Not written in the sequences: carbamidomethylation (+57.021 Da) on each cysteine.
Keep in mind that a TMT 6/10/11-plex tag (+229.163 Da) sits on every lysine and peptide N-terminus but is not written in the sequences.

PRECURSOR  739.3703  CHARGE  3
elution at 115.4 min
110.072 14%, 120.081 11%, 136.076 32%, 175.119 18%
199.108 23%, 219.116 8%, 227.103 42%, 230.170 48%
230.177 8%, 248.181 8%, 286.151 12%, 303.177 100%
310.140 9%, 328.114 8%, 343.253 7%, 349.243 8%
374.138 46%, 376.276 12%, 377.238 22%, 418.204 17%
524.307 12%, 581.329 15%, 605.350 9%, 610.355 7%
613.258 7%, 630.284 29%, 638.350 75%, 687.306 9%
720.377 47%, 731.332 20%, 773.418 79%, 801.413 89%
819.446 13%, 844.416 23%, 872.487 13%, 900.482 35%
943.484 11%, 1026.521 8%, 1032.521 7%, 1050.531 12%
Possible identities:
1. FFGGYVPEM(ox)VLTPDDQR, firm
Monoisotopic mass: 2215.0822 Da
Error: +3.1 ppm
Bonds covered: 13 of 16
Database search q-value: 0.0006
Source protein: Methionine--tRNA ligase, cytoplasmic (MARS1, P56192)
Position in protein: 664-680
Organism: Homo sapiens
Measured neutral mass: 2215.089 Da
Order taken from the database: P7-M9, P13-D14
Marked peaks: y2 = 303.177 | b5 = 801.413 | a5 = 773.418 | b4 = 638.350 | tag ion = 230.170 | internal-PEM(ox) = 374.138 | internal-PE = 227.103 | b6 = 900.482 | imm(Y) = 136.076 | y5 = 630.284 | y7 = 844.416 | internal-TP = 199.108 | b1 = 377.238 | y6 = 731.332 | y1 = 175.119 | y3 = 418.204 | b3 = 581.329 | a6 = 872.487 | y2-NH3 = 286.151 | b2 = 524.307 | y8 = 943.484 | imm(F) = 120.081 | y9-CH4SO = 1026.521 | internal-PDD = 328.114 | a1 = 349.243 | y5-NH3 = 613.258 | a4 = 610.355

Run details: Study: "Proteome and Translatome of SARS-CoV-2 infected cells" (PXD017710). The sample was obtained from Homo sapiens. The proteins underwent trypsin digestion. Fragment spectra were generated by HCD and measured on Q Exactive HF.